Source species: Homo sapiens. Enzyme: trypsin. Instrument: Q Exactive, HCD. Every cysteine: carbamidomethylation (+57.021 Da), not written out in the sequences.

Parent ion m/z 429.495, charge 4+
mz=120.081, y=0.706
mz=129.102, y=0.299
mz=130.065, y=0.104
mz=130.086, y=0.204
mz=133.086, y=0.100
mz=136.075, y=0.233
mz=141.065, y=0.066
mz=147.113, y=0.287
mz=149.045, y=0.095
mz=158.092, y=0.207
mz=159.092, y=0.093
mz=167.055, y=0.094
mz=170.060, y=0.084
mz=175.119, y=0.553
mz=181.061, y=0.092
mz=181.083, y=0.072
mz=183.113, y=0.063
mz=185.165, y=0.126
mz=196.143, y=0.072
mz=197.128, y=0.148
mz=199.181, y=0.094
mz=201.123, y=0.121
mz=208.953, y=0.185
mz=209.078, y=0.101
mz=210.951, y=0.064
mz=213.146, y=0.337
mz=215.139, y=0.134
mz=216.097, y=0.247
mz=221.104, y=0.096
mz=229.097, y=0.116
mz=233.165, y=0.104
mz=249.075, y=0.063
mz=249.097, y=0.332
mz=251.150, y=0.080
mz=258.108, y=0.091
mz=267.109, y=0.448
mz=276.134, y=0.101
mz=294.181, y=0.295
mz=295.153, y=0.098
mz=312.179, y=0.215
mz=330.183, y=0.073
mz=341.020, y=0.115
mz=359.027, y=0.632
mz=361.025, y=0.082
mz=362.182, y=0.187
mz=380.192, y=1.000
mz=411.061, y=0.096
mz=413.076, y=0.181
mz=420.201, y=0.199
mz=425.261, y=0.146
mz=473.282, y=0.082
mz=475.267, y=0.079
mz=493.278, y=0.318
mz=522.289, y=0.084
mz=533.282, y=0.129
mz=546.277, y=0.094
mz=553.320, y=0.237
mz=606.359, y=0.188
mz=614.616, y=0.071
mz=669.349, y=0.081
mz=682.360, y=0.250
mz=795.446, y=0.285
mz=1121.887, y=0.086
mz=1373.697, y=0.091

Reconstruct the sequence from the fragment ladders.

Precursor neutral mass is 1713.951 Da (m/z 429.495, charge state 4+).

Starting from water plus a proton (19.018), the y series reads from the C-terminus:
y1 175.119: +156.101 = R
y2 312.179: +137.060 = H
y3 425.261: +113.082 = L/I
y4 553.320: +128.059 = Q
y5 682.360: +129.040 = E
y6 795.446: +113.086 = L/I
Gap from the last y ion to MH+: 919.51 = unidentified residues

b series | from N-terminus | start H+ (1.007):
b2 267.109: +266.102 = a gap consistent with E + H
b3 380.192: +113.083 = L/I
b4 493.278: +113.086 = L/I
b5 606.359: +113.081 = L/I

b 606.359 plus y 795.446 differs from the neutral mass plus two protons by 314.16 = a gap consistent with K + W

Reading, N- to C-terminus: <266.102>LLL<314.16>LEQLHR (unresolved stretches are given as masses). L is written for L/I.

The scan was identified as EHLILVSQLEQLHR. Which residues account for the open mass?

EH weighs 266.102, for the gap of 266.102.
VSQ weighs 314.159, for the gap of 314.16.
Peptide mass: 1713.953 Da (calculated).

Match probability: 0.99
Assignments: y1 = 175.119, y2 = 312.179, y3 = 425.261, y4 = 553.320, y5 = 682.360, y6 = 795.446, b2 = 267.109, b3 = 380.192, b4 = 493.278, b5 = 606.359, y1-NH3 = 158.092, y2-NH3 = 295.153, b2-H2O = 249.097, b3-H2O = 362.182, b4-H2O = 475.267